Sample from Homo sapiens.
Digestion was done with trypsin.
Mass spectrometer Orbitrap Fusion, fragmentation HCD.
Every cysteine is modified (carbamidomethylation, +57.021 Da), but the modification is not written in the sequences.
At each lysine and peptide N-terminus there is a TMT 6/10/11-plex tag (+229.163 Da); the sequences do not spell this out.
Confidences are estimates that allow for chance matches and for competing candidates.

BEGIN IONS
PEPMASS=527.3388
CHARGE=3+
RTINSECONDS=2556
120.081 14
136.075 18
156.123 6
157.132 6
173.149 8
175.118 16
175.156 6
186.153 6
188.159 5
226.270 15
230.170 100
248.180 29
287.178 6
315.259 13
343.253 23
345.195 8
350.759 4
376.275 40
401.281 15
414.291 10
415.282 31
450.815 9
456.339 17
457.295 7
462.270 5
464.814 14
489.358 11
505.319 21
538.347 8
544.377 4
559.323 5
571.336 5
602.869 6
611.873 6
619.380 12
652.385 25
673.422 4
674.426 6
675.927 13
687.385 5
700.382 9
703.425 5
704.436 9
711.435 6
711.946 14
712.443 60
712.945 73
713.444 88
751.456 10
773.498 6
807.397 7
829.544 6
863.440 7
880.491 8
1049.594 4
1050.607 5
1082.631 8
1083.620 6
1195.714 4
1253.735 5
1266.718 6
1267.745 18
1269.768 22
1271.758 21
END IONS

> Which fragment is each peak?
376.275 = y1 +K | 505.319 = y2 +E | 652.385 = y3 +F | 751.456 = y4 +V | 880.491 = y5 +Q(deam) | 619.380 = y6^2+ +K | 343.253 = b1 +I | 350.759 = b2^2+ +K | 415.282 = b3^2+ +Q(deam) | 464.814 = b4^2+ +V | 538.347 = b5^2+ +F | 602.869 = b6^2+ +E | 315.259 = a1 | 120.081 = imm(F) | 230.170 = cleaved tag

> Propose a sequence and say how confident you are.
IKQ(deam)VFEK (99%)

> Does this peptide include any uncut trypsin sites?
Yes, 1; the enzyme did not cut after K2.